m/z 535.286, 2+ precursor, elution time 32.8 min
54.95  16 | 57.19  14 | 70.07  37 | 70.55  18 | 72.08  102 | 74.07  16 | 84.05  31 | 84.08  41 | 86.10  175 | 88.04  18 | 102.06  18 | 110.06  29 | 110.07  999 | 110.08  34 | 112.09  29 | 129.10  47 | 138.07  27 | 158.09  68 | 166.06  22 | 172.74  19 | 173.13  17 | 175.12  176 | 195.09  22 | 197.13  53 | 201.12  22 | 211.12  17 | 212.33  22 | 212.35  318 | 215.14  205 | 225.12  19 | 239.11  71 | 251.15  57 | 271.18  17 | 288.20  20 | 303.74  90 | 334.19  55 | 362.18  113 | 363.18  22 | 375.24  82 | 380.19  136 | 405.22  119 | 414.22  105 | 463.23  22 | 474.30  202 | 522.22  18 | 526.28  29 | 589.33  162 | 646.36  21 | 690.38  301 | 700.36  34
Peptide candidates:
1. ELHTDVSLR	0.99
Modified residues: none
Chemical formula: C45H76N14O16
Theoretical neutral mass: 1068.5564 Da
Share of listed intensity explained: 77%
Species: Fructobacillus tropaeoli
Measured neutral mass: 1068.557 Da
Order not shown by the fragments: E1-L2
Peak labels: 72.08: Imm-V, 84.05: Imm-E-H2O, 86.10: Imm-L/I, 88.04: Imm-D, 102.06: a(1), 110.07: Imm-H, 112.09: Imm-R-NH3, 158.09: y(1)-NH3, 173.13: internal SL-CO, 175.12: y(1), 201.12: internal SL, 211.12: internal HT-CO, 215.14: a(2), 225.12: b(2)-H2O, 239.11: internal HT, 251.15: internal LH, 271.18: y(2)-NH3, 288.20: y(2), 362.18: b(3)-H2O, 375.24: y(3), 380.19: b(3), 405.22: y(7)-H2O++, 414.22: y(7)++, 463.23: b(4)-H2O, 474.30: y(4), 526.28: precursor-H2O++, 589.33: y(5), 690.38: y(6)

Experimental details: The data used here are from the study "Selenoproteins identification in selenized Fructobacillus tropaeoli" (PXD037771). Sample species: Fructobacillus tropaeoli. Conditions of this sample: strain: CRL 2034; material: cell-free extract; medium: MRSf; time: 24 h growth; extract: size-exclusion chromatography selenium peak fraction, trypsin digest. Peptides were produced with trypsin as the protease. Mass spectrometer: Q Exactive HF. Fragmentation method: HCD.